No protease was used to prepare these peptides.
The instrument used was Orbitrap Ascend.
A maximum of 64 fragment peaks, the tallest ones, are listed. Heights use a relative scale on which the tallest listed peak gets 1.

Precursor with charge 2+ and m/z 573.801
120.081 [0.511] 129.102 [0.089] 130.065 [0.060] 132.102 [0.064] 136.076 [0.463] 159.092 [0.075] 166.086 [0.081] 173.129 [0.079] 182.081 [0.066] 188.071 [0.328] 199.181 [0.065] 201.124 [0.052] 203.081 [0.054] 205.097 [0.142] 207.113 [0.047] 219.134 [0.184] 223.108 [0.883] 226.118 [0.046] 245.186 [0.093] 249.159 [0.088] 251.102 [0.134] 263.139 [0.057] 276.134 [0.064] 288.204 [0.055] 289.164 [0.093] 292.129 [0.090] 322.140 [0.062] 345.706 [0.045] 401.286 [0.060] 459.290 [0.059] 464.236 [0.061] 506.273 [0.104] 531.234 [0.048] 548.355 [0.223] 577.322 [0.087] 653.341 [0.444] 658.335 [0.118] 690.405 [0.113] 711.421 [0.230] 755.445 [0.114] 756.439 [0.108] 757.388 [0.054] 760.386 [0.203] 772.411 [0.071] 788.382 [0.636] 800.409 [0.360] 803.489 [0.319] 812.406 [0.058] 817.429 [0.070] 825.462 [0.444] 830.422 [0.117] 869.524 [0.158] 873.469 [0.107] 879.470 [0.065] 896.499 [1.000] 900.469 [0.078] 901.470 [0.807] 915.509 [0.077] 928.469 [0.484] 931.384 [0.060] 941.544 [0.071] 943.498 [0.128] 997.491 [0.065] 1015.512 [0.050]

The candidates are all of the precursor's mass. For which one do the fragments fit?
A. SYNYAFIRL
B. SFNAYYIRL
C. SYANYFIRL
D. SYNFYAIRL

C, which is SYANYFIRL.

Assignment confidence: firm
Interpreted peaks: 120.081 [immonium F], 132.102 [y1], 136.076 [immonium Y], 223.108 [a2], 251.102 [b2], 288.204 [y2], 322.140 [b3], 401.286 [y3], 548.355 [y4], 711.421 [y5], 825.462 [y6], 879.470 [y7-NH3], 896.499 [y7], 997.491 [b8-H2O]